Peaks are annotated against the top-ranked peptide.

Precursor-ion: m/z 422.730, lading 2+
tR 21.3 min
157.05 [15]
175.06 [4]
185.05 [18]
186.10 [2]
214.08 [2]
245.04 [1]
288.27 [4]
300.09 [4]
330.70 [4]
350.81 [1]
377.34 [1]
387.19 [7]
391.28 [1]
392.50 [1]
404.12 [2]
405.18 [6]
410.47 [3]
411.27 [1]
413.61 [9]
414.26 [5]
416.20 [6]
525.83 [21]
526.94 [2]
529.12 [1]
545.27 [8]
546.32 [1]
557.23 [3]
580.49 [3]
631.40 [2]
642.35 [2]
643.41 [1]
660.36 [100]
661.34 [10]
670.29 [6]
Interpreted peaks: a2 or y1-H2O at 157.05, y1 at 175.06, b2 at 185.05, y2 at 288.27, b3 at 300.09, y5 2+ at 330.70, y6 2+ at 387.19, prec-H2O 2+ at 413.61, y3 at 416.20, y4 at 545.27, y4 M+1 at 546.32, b5 at 557.23, y5 at 660.36, y5 M+1 at 661.34, b6 at 670.29
Ranking:
  ALDEQIR | very strong, 98%
Matched intensity: 77% | Cleavages seen: 6 of 6 | Residues whose order the peaks leave open: none

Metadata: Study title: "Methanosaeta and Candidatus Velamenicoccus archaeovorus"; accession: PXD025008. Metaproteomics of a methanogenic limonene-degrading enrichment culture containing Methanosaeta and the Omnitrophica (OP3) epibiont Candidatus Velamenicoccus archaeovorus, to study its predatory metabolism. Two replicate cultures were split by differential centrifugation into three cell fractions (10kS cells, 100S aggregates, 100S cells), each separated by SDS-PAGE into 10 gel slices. The sample: run type: fraction series; organism: Methanosaeta and Candidatus Velamenicoccus archaeovorus (enrichment culture); material: cells; medium: methanogenic medium with limonene as carbon source; extract: 10 000 S pellet (10kS cells); fraction: gel slice 01. The proteins had been digested by trypsin. Peptides were fragmented with CID and the spectra were recorded on LTQ Orbitrap Velos. Fragment tolerance: 0.5 m/z.